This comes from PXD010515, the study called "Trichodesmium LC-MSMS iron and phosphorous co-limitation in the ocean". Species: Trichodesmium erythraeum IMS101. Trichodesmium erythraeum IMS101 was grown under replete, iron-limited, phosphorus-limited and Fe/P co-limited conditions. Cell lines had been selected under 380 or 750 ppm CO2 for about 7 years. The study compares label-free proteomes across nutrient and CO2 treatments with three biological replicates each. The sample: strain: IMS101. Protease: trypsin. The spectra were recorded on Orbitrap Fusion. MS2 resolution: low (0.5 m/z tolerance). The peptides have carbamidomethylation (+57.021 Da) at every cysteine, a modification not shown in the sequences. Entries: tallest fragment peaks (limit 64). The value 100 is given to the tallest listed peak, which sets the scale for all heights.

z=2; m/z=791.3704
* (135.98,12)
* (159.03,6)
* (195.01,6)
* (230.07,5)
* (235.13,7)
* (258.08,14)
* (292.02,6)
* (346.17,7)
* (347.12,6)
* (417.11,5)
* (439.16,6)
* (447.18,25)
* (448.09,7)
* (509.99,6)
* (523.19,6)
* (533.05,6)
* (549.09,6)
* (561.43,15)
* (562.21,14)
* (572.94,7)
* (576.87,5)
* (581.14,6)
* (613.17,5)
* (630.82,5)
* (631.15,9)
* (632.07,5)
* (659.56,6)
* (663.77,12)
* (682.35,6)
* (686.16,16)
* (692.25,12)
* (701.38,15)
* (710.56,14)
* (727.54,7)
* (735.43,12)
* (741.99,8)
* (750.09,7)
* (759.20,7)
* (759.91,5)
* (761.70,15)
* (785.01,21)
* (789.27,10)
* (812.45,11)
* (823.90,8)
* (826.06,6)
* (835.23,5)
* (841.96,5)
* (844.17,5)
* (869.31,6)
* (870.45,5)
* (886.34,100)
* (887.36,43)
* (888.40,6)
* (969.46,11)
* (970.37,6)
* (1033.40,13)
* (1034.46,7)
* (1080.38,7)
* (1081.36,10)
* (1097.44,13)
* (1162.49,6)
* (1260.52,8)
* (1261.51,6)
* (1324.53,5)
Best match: TGVYQM[Oxidation]PNLDTGNR
Estimated probability: 0.99
Other contenders: nothing close
Modified residues: oxidation on M6
Elemental formula: C65H104N20O24S
Calculated mass: 1580.7253 Da
Mass error: +0.6 ppm
Matched intensity: 43%
Backbone bonds with an ion: 9 of 13
Protein: TPM domain-containing protein (Tery_0033, Q11AC1)
Explained peaks:
* (135.98,12) (Imm-Y)
* (159.03,6) (b2)
* (195.01,6) (unassigned)
* (230.07,5) (a3)
* (235.13,7) (unassigned)
* (258.08,14) (b3)
* (292.02,6) (unassigned)
* (346.17,7) (y3)
* (347.12,6) (unassigned)
* (417.11,5) (unassigned)
* (439.16,6) (unassigned)
* (447.18,25) (y4)
* (448.09,7) (y4 13C)
* (509.99,6) (unassigned)
* (523.19,6) (unassigned)
* (533.05,6) (unassigned)
* (549.09,6) (b5)
* (561.43,15) (unassigned)
* (562.21,14) (y5)
* (572.94,7) (unassigned)
* (576.87,5) (unassigned)
* (581.14,6) (y10^2)
* (613.17,5) (unassigned)
* (630.82,5) (unassigned)
* (631.15,9) (unassigned)
* (632.07,5) (unassigned)
* (659.56,6) (unassigned)
* (663.77,12) (unassigned)
* (682.35,6) (unassigned)
* (686.16,16) (unassigned)
* (692.25,12) (unassigned)
* (701.38,15) (unassigned)
* (710.56,14) (unassigned)
* (727.54,7) (unassigned)
* (735.43,12) (unassigned)
* (741.99,8) (unassigned)
* (750.09,7) (unassigned)
* (759.20,7) (unassigned)
* (759.91,5) (unassigned)
* (761.70,15) (unassigned)
* (785.01,21) (unassigned)
* (789.27,10) (y7)
* (812.45,11) (unassigned)
* (823.90,8) (unassigned)
* (826.06,6) (unassigned)
* (835.23,5) (unassigned)
* (841.96,5) (unassigned)
* (844.17,5) (unassigned)
* (869.31,6) (y8-NH3)
* (870.45,5) (unassigned)
* (886.34,100) (y8)
* (887.36,43) (y8 13C)
* (888.40,6) (unassigned)
* (969.46,11) (unassigned)
* (970.37,6) (unassigned)
* (1033.40,13) (y9)
* (1034.46,7) (y9 13C)
* (1080.38,7) (unassigned)
* (1081.36,10) (unassigned)
* (1097.44,13) (unassigned)
* (1162.49,6) (unassigned)
* (1260.52,8) (unassigned)
* (1261.51,6) (unassigned)
* (1324.53,5) (y11)